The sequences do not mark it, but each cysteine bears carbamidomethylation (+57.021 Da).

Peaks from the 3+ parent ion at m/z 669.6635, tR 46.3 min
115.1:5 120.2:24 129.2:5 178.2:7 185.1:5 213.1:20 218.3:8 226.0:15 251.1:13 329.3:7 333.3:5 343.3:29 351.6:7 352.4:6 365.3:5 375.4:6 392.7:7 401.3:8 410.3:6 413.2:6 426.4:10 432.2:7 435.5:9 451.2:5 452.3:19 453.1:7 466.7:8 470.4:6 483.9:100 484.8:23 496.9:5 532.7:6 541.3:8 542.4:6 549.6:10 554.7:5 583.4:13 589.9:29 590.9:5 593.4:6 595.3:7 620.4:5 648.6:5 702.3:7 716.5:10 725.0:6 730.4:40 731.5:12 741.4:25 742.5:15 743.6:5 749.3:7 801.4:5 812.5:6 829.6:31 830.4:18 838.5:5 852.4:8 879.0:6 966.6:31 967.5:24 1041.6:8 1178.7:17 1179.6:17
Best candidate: LHGFQFVPDPQAEGHEAK, probability 99%
PTMs: none
Chemical formula: C91H131N25O27
Calculated monoisotopic mass: 2005.9646 Da
Precursor mass error: +2.0 ppm
Cleavages seen: 8 of 17
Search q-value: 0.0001
Measured neutral mass: 2005.969 Da
Order not shown by the fragments: L1-H2, G3-Q5, P8-D9, A12-E16, A17-K18
Marked peaks: 483.9 y9(2+) | 730.4 b6 | 829.6 b7 | 966.6 y9 | 589.9 y11(2+) | 741.4 y7 | 967.5 y9 13C | 120.2 imm(F) | 830.4 b7 13C | 1178.7 y11 | 742.5 y7 13C | 251.1 b2 | 583.4 b5 | 731.5 b6 13C | 435.5 y8(2+) | 852.4 y8-NH3 | 218.3 y2 | 1041.6 b9 | 329.3 y3-H2O | 879.0 y16(2+) | 812.5 b7-NH3 | 129.2 y1-H2O

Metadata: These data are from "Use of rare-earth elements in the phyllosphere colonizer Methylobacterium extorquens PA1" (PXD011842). Organism of origin: Methylorubrum extorquens PA1. Sample details: strain: PA1; material: bacterial cells. Digestion protease: trypsin. Fragmentation by HCD; spectra measured on Orbitrap Fusion. Fragment tolerance: 0.5 m/z.